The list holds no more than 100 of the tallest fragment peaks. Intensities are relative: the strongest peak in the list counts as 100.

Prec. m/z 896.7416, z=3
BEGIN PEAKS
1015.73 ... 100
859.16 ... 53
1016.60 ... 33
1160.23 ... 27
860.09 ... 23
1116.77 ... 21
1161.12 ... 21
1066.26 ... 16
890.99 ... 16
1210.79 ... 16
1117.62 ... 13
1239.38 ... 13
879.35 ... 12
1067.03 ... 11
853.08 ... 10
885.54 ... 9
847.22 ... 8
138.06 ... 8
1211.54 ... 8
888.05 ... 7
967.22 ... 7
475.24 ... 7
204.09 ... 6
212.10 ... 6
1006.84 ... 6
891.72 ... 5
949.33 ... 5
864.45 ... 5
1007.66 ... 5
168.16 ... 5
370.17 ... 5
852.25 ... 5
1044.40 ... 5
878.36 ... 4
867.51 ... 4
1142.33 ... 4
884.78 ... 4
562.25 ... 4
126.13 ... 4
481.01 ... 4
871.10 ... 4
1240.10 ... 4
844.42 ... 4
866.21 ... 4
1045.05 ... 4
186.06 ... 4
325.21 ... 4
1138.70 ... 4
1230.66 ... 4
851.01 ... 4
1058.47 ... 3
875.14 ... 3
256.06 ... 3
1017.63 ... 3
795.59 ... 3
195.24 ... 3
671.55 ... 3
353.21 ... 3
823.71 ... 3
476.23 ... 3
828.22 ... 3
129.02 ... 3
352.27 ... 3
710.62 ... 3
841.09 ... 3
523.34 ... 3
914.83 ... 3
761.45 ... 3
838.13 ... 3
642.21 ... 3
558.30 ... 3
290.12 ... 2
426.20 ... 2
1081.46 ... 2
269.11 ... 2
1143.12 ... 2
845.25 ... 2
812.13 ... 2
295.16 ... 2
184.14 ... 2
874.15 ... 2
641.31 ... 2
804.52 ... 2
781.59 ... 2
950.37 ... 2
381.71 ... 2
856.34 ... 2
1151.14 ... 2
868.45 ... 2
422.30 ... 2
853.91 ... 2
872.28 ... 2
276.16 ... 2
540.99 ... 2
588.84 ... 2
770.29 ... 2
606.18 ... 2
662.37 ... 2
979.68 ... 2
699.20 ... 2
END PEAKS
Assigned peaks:
y19^2 1015.73
y20^2 +T 1066.26
y21^2 +T 1116.77
y22^2 +S 1160.23
y23^2 +T 1210.79
y24^2 +G 1239.38
b2 +NP 212.10
b3 +G 269.11
b4 +T 370.17
b6 +ST 558.30
a2 184.14
y25-H2O^3 or y25-NH3^3 853.08
y16^2 or y25^3 859.16
prec-H2O^3 890.99
Best match: NPGTSTTPSQPNSAGVQDTEMGPCRR
Confidence in the match: strong
Matched intensity: 42%
Backbone bonds with an ion: 6 of 25
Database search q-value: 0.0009
Precursor neutral mass: 2687.203 Da
Order taken from the database: N1-P2, P8-R26

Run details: The sample analysed here came from Homo sapiens. Peptides were generated by digestion with trypsin. Mass spectrometer Orbitrap Fusion Lumos, fragmentation HCD. Fragments were measured at unit resolution, so match them within 0.5 m/z.